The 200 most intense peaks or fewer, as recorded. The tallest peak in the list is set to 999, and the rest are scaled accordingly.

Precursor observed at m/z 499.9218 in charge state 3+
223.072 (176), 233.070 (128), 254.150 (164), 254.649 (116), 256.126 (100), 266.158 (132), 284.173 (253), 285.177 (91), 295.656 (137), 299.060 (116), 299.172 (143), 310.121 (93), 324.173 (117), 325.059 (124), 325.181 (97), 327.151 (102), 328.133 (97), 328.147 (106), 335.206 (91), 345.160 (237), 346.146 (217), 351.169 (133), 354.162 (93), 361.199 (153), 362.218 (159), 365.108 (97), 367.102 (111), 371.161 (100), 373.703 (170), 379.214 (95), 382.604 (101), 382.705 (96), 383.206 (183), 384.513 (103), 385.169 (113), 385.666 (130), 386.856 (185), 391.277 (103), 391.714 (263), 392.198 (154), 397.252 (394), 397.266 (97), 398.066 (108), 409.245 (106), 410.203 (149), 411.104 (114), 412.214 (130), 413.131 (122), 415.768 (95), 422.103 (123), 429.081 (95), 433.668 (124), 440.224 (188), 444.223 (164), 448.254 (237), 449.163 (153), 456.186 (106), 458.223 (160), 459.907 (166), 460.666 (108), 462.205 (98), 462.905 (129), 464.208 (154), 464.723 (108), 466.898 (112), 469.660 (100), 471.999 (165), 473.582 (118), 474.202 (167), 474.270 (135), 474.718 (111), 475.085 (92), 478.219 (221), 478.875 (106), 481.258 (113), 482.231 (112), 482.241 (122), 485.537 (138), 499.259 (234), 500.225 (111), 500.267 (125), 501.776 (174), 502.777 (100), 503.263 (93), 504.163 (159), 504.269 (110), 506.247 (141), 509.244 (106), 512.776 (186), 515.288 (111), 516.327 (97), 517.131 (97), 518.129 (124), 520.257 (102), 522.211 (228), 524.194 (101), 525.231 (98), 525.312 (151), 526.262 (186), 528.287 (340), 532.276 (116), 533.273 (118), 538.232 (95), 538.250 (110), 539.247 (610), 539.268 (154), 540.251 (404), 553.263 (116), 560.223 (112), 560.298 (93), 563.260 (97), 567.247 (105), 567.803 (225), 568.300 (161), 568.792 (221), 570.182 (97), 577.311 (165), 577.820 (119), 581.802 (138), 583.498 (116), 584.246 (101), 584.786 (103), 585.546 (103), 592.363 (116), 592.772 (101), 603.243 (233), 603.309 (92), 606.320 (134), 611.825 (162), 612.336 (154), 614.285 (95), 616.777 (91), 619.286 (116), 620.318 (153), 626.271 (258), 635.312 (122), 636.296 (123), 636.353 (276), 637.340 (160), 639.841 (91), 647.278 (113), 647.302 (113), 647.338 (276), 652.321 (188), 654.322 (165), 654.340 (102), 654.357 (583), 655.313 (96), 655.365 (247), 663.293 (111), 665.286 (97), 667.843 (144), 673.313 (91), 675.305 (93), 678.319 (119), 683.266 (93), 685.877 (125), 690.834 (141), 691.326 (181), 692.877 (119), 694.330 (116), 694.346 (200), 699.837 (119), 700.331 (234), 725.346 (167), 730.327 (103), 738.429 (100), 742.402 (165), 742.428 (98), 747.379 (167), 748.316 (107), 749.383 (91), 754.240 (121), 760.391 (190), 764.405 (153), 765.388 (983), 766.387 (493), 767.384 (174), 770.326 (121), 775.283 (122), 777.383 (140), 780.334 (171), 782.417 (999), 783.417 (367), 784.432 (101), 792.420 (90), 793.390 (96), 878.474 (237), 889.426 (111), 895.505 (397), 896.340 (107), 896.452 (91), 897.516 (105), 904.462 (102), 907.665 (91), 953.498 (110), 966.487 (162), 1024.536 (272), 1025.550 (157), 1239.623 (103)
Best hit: (+27.99)-VMSQEIQEQLHK [good, 85%]
Error: +9.5 ppm
Explained intensity: 28%
Bonds covered: 9 of 11
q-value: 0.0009
Protein: Cytoplasmic dynein 1 heavy chain 1 (DYNC1H1, Q14204)
Protein's organism: Homo sapiens
Observed mass: 1496.744 Da
Fragment ions:
mz,ion
782.417,y6+
765.388,y6-NH3+
654.357,y5+
766.387,y6-NH3+ M+1
895.505,y7+
397.252,y3+
783.417,y6+ M+1
636.353,y5-H2O+
1024.536,y8+
391.714,y6++
284.173,y2+
655.365,y5+ M+1
448.254,y7++
878.474,y7-NH3+
603.243,b5+
567.803,y9-H2O++
346.146,b3+
512.776,y8++
767.384,y6-NH3+ M+2
474.202,b4+
568.300,y9-H2O++ M+1
458.223,int. SQEI
637.340,y5-NH3+
620.318,y10++
764.405,y6-H2O+
525.312,y4+
504.269,y8-NH3++
456.186,b4-H2O+
1239.623,y10+
328.133,b3-H2O+
382.705,y6-H2O++
285.177,y2+ M+1

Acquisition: The sample was taken from Homo sapiens. The sample: material: cerebral cortex; clinical group: chronic traumatic encephalopathy; extract: sarkosyl-insoluble fraction. For digestion, trypsin was used. Acquisition was done on timsTOF Pro.